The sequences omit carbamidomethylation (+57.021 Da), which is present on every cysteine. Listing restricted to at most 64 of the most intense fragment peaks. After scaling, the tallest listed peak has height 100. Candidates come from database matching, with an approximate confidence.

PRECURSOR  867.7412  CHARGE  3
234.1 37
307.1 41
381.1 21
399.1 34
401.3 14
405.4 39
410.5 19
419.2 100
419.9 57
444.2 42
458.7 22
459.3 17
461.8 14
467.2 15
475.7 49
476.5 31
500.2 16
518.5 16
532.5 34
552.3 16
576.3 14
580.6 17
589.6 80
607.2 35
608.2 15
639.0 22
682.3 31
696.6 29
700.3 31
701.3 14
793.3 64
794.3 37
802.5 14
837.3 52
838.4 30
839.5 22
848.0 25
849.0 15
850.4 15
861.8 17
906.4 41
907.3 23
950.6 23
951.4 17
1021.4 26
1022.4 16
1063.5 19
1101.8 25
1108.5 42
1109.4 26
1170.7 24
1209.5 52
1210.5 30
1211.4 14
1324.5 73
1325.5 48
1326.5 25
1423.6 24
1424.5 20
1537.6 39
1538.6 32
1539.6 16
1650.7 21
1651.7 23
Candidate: NFHTSIHILN[+0.9840]VDTSDIGEYHCK - 60%; NFHTSIHILNVDTSDIGEYHCK as its M+1 isotope - 15%; anything else - 25%
Deamidation and a 13C precursor both add about 1 Da.
Annotation under the best match:
  307.1 y2
  444.2 y3
  607.2 y4
  793.3 y6
  906.4 y7
  1021.4 y8
  1108.5 y9
  1209.5 y10
  1324.5 y11
  1423.6 y12
  1651.7 y14
  1170.7 y20^2
  399.1 b3
  500.2 b4
  700.3 b6
  837.3 b7
  419.2 b7^2
  950.6 b8
  475.7 b8^2
  1063.5 b9
  532.5 b9^2
  381.1 b3-H2O
  682.3 b6-H2O
  234.1 a2
  861.8 prec-H2O^3
  608.2 y4 13C
  701.3 b6 13C
  794.3 y6 13C
  838.4 b7 13C
  907.3 y7 13C
  1022.4 y8 13C
  1109.4 y9 13C
  1210.5 y10 13C
  1325.5 y11 13C
  1424.5 y12 13C

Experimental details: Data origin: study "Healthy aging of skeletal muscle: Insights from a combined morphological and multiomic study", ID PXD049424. Species of origin: Homo sapiens. The sample: material: skeletal muscle biopsy; clinical group: healthy (no neuromuscular disorder); extract: whole tissue protein lysate, tryptic digest. The protease here was trypsin. Fragmentation: HCD; instrument: Orbitrap Fusion Lumos. Fragment m/z values are accurate only to about 0.5.